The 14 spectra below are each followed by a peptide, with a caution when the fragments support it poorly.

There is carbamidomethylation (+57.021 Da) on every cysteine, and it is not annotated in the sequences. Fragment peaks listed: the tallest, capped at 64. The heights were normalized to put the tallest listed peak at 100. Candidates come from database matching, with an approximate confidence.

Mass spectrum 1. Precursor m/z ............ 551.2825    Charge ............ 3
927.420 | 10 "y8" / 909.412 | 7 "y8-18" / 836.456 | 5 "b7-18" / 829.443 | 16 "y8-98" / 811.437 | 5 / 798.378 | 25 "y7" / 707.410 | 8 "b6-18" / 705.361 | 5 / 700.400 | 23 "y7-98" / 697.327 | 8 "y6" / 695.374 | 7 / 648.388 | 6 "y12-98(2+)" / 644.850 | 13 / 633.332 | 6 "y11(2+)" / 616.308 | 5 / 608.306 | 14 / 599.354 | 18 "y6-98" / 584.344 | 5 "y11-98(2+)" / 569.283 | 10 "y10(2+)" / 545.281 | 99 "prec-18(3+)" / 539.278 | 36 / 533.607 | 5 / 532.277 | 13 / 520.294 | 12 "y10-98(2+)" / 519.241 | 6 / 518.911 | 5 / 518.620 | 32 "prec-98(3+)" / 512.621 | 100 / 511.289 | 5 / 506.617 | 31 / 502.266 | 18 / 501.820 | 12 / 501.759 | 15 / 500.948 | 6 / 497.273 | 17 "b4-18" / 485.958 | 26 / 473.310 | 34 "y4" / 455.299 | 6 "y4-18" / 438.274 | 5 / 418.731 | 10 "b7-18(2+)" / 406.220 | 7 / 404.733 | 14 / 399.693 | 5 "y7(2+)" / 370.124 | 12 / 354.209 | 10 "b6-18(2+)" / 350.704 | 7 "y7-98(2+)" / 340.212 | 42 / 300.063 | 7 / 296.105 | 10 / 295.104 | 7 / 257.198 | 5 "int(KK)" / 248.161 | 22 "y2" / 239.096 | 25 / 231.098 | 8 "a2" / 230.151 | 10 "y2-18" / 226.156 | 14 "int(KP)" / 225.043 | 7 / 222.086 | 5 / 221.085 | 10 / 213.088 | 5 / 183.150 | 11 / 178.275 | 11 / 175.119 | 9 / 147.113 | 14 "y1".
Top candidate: EEKKPIETGS(ph)PKTK (prob. 0.98)
Theoretical neutral mass: 1650.8230 Da; Measured neutral mass: 1650.826 Da

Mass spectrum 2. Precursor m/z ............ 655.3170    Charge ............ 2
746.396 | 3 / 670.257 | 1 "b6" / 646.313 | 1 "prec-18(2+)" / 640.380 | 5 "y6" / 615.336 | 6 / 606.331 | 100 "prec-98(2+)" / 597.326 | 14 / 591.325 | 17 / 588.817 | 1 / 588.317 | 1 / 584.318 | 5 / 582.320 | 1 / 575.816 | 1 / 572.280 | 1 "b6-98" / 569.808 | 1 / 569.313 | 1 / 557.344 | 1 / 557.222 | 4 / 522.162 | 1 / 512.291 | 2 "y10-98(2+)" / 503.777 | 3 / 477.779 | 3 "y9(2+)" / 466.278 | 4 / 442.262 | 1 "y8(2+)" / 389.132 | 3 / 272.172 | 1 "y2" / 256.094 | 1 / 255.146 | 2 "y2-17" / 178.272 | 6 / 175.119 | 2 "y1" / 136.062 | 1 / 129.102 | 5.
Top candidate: TSS(ph)ASRPASLPR (prob. 0.75) or T(ph)SSASRPASLPR (prob. 0.10) or TS(ph)SASRPASLPR (prob. 0.10)
Measured neutral mass: 1308.619 Da

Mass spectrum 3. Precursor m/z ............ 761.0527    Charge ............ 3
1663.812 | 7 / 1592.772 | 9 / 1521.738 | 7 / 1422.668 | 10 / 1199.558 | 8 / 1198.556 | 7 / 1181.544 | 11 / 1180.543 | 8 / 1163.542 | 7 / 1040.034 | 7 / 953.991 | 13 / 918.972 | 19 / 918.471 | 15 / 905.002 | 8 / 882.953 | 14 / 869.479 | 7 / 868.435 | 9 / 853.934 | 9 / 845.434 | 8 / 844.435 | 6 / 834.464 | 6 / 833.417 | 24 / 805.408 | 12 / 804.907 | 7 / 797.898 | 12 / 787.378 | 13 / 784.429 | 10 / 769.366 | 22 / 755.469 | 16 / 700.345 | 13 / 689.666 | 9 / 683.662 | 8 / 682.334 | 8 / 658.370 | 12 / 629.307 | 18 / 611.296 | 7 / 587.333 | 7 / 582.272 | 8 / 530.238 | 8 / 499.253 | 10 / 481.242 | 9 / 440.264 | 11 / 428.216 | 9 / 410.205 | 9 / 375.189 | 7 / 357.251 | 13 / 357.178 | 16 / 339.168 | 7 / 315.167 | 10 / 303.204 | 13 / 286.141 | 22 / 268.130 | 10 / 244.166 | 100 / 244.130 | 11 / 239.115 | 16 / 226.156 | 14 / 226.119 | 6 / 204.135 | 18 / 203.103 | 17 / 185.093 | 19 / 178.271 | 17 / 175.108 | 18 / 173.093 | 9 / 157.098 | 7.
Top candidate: unidentified
Measured neutral mass: 2280.136 Da

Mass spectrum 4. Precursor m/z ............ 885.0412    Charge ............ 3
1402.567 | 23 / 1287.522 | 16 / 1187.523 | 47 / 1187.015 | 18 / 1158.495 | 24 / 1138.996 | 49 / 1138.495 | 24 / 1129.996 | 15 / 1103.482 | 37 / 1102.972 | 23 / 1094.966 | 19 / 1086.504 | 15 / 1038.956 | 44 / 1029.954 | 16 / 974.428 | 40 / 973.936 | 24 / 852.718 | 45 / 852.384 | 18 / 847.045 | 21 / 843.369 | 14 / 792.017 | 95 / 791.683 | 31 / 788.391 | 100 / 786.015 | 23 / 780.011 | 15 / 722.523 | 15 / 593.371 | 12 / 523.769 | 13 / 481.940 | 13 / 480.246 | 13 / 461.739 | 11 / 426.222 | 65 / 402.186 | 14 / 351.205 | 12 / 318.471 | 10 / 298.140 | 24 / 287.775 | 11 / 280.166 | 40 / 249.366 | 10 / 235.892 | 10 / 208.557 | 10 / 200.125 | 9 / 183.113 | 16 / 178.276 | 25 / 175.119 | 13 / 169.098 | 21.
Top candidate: not identified
Measured neutral mass: 2652.102 Da

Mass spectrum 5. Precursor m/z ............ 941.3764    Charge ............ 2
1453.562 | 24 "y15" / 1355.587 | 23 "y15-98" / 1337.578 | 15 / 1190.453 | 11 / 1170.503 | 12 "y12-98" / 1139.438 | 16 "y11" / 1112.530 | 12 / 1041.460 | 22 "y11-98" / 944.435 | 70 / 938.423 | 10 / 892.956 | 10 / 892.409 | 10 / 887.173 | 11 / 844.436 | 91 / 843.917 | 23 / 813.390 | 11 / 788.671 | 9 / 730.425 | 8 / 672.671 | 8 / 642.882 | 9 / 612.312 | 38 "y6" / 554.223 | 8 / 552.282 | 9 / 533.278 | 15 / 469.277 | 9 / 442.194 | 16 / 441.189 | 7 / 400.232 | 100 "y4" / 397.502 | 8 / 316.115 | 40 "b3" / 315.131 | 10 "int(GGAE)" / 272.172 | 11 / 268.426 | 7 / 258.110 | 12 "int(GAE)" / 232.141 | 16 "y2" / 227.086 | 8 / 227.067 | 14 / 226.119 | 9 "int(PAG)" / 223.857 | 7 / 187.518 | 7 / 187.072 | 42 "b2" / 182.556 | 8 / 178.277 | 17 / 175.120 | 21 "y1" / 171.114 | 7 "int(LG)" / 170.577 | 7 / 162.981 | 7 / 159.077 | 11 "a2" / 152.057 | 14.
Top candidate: GEELGGAEGDTSS(ph)PDPAGR (prob. 0.70) or GEELGGAEGDTS(ph)SPDPAGR (prob. 0.15) or GEELGGAEGDT(ph)SSPDPAGR (prob. 0.10)
Measured neutral mass: 1880.738 Da

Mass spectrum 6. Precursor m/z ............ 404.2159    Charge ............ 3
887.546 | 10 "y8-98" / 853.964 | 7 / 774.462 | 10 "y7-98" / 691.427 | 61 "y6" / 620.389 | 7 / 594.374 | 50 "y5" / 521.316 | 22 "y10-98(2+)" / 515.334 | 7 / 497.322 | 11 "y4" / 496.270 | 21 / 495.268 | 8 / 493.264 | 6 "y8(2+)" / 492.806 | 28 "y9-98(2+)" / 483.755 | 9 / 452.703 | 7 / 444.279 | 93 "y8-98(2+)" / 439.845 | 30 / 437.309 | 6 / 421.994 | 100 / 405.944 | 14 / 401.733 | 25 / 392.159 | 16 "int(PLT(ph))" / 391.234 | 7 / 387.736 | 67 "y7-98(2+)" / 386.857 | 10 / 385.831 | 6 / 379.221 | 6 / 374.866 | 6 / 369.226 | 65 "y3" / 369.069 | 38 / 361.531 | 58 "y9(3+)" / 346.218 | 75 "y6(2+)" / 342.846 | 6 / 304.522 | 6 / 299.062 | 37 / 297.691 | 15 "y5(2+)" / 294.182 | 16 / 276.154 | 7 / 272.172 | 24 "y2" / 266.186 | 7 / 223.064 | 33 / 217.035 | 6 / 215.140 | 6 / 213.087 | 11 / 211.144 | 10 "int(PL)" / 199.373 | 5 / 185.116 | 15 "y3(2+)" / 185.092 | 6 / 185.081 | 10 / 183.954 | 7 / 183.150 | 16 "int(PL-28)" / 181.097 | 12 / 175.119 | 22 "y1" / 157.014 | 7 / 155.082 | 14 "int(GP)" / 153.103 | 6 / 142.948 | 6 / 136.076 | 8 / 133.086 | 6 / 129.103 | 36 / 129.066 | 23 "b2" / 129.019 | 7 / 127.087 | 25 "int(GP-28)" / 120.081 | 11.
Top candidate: AGPLT(ph)PPKPPR (prob. 0.99)
Theoretical neutral mass: 1209.6271 Da; Measured neutral mass: 1209.626 Da

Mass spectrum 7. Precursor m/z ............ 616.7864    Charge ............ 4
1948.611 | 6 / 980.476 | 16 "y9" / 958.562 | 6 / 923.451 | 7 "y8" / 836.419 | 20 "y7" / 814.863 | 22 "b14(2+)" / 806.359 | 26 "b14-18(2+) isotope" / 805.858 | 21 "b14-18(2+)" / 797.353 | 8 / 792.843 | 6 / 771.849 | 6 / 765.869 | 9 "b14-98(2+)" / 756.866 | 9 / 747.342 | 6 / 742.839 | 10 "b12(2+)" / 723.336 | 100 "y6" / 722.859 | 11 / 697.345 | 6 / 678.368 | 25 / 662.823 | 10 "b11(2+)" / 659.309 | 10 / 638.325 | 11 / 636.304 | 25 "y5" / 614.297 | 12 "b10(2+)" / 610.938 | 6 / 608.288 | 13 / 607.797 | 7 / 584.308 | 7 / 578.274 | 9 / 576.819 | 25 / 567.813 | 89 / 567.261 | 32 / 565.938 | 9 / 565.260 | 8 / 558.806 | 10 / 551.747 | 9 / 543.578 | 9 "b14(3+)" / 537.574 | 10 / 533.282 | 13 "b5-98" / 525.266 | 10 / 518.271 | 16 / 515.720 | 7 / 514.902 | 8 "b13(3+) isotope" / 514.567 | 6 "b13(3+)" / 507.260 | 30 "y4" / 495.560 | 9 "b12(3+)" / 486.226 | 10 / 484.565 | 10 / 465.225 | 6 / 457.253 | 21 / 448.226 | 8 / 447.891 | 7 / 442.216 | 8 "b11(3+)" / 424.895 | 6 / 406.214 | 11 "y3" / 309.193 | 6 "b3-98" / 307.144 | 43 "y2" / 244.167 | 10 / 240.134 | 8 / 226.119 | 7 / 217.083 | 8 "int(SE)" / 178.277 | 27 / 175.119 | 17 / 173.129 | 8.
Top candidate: T(ph)PKHSPIKEEPCGSLSETVCK (prob. 0.60) or TPKHS(ph)PIKEEPCGSLSETVCK (prob. 0.40)
Measured neutral mass: 2463.116 Da

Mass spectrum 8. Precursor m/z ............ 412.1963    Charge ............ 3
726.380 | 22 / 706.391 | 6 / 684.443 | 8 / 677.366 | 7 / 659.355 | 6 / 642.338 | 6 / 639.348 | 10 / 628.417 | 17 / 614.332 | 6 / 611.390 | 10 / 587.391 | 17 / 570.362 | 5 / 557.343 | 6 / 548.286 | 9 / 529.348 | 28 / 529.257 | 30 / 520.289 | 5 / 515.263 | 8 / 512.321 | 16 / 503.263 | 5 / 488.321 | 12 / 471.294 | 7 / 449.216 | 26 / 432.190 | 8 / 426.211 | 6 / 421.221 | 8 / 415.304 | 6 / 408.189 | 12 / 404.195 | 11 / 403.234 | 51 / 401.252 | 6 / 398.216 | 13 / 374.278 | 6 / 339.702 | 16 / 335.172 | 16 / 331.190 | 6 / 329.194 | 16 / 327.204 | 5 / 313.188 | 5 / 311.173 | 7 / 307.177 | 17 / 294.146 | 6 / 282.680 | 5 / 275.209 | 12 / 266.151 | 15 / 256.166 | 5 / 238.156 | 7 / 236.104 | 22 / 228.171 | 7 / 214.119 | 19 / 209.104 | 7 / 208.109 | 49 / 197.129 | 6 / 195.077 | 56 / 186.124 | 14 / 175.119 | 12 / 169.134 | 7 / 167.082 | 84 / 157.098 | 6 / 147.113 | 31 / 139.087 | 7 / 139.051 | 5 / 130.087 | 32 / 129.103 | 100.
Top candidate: no reliable match
Measured neutral mass: 1233.567 Da

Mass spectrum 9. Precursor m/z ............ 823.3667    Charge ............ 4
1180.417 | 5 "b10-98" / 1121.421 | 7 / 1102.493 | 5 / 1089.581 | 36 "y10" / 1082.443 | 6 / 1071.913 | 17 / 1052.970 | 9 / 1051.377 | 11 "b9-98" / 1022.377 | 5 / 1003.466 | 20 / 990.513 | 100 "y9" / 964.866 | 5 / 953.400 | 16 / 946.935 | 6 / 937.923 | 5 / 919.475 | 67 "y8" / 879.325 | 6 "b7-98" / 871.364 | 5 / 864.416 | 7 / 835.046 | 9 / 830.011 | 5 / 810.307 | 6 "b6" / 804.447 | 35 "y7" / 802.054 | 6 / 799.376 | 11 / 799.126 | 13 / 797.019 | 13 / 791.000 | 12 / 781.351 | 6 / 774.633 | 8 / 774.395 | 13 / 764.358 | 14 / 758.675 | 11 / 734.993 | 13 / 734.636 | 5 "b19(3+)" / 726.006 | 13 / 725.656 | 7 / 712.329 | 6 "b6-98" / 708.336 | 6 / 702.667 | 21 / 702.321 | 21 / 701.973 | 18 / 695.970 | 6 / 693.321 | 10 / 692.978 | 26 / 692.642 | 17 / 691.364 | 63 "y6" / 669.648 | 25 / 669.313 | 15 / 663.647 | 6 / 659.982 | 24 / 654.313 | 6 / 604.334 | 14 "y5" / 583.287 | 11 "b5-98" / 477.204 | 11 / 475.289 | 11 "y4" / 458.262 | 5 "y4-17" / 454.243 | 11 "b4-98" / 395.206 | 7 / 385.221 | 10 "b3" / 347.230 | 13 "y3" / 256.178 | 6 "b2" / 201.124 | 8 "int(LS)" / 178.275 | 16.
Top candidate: RVES(ph)EES(ph)GDEEGKKHSSGIVADLSEQSLK (prob. 0.90)
Theoretical neutral mass: 3289.4389 Da; Measured neutral mass: 3289.438 Da

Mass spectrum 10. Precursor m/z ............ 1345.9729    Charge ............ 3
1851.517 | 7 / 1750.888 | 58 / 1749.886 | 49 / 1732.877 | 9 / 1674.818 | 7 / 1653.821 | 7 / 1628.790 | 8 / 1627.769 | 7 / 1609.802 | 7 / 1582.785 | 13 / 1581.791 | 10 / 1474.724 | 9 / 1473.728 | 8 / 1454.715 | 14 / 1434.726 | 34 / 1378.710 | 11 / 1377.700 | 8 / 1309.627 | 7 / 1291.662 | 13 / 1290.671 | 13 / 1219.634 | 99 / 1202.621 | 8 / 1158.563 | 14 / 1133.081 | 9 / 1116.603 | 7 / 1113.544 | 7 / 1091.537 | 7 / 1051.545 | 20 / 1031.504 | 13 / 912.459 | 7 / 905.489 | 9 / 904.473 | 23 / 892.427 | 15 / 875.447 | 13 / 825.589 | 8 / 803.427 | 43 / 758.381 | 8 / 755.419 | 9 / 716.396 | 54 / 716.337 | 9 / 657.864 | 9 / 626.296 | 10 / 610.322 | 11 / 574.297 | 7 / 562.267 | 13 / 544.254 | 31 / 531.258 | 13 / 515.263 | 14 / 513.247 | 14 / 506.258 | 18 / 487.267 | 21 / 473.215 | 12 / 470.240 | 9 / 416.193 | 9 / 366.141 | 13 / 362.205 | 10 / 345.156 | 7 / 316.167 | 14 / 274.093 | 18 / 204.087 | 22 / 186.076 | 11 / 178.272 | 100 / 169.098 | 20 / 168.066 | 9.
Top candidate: unassigned
Measured neutral mass: 4034.897 Da

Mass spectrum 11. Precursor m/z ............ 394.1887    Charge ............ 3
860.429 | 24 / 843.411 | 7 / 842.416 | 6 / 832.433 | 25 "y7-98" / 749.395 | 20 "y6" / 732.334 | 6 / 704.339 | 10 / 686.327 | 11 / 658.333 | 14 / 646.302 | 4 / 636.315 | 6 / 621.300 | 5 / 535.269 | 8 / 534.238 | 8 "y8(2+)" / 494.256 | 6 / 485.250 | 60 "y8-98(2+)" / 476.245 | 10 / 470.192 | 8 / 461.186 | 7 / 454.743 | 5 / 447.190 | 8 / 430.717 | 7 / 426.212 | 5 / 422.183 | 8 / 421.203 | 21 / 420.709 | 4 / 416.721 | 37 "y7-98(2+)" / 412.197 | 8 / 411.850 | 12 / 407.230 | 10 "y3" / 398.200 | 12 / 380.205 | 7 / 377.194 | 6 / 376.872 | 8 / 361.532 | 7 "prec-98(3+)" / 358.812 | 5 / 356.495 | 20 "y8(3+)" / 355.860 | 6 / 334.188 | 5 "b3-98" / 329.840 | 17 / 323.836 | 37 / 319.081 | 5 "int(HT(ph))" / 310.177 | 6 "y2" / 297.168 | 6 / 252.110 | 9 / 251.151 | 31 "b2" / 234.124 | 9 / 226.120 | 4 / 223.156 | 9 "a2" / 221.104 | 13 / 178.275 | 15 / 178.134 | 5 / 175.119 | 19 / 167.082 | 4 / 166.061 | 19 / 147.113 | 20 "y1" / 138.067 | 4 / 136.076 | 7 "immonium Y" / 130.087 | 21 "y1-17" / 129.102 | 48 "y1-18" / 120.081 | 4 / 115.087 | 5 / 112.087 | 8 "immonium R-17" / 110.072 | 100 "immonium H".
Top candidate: LHT(ph)GERPYK (prob. 0.99)
Theoretical neutral mass: 1179.5438 Da; Measured neutral mass: 1179.544 Da

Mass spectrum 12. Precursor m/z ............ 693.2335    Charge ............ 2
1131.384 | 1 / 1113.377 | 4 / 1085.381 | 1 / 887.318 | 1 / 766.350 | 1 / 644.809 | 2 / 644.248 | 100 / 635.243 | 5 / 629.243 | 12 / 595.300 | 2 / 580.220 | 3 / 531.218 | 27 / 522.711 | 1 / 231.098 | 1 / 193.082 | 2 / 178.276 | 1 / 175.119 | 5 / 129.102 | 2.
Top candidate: no confident match
Measured neutral mass: 1384.452 Da

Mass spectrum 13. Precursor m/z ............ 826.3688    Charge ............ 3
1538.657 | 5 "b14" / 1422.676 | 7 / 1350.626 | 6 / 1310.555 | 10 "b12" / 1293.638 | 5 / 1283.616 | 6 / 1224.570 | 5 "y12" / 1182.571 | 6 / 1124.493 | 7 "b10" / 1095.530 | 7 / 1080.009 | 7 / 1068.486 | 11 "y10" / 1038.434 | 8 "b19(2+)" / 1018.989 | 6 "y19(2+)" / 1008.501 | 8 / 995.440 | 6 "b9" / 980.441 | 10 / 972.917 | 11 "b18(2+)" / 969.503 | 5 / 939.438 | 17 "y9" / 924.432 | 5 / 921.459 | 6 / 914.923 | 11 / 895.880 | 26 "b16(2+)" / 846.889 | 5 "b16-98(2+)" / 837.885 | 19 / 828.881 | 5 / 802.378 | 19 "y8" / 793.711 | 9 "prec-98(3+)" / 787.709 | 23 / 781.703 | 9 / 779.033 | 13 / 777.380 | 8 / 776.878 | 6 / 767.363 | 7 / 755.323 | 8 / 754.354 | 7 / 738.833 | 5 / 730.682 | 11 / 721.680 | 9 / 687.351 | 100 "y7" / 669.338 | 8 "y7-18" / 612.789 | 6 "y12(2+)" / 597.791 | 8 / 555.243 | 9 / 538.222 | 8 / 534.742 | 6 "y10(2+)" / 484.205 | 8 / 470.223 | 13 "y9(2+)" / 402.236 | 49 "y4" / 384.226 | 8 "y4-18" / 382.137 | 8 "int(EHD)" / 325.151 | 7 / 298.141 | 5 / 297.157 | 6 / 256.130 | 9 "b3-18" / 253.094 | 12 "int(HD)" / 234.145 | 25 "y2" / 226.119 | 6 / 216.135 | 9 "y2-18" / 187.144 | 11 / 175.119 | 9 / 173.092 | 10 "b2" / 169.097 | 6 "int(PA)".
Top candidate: TATS(ph)PKETVEEGVEHDPGMPASK (prob. 0.80) or TAT(ph)SPKETVEEGVEHDPGMPASK (prob. 0.15)
Measured neutral mass: 2476.085 Da

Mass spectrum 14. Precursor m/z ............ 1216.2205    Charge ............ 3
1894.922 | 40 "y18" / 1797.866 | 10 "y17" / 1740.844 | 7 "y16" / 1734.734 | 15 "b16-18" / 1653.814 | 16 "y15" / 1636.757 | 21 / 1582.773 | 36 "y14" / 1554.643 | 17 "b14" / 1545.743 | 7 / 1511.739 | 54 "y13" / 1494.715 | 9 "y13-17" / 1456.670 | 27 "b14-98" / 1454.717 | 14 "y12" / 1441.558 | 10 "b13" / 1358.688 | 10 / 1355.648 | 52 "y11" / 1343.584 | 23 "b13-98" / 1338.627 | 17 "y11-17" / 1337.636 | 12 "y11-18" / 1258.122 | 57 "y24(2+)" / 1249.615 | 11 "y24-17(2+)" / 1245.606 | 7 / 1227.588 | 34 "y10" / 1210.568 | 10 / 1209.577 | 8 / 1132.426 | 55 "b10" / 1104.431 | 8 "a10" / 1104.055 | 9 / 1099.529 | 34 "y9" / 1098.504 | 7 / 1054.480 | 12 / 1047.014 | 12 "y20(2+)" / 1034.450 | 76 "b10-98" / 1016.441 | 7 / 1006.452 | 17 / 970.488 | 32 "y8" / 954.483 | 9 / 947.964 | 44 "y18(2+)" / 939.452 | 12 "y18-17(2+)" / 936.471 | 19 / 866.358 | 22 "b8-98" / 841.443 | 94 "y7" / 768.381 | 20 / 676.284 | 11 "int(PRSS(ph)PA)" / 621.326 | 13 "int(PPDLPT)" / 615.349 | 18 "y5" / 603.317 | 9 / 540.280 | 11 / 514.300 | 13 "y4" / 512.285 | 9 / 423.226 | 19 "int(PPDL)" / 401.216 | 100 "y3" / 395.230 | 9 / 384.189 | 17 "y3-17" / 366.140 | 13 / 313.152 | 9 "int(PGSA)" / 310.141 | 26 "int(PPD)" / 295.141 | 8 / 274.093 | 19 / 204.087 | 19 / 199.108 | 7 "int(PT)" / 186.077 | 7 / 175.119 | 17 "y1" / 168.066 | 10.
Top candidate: AFAS(ph)PRSS(ph)PAPPDLPTPGSAAGVQQEEPETIPER (prob. 0.70) or AFAS(ph)PRS(ph)SPAPPDLPTPGSAAGVQQEEPETIPER (prob. 0.20) or AFASPRS(ph)S(ph)PAPPDLPTPGSAAGVQQEEPETIPER (prob. 0.10)
Measured neutral mass: 3645.640 Da

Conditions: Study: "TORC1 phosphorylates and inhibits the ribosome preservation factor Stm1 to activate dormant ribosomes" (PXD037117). The study covers Saccharomyces cerevisiae and Homo sapiens. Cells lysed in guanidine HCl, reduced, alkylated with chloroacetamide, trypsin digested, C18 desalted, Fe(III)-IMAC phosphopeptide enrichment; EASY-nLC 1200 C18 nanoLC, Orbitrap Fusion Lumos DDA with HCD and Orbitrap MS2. Acquired on Orbitrap Fusion Lumos.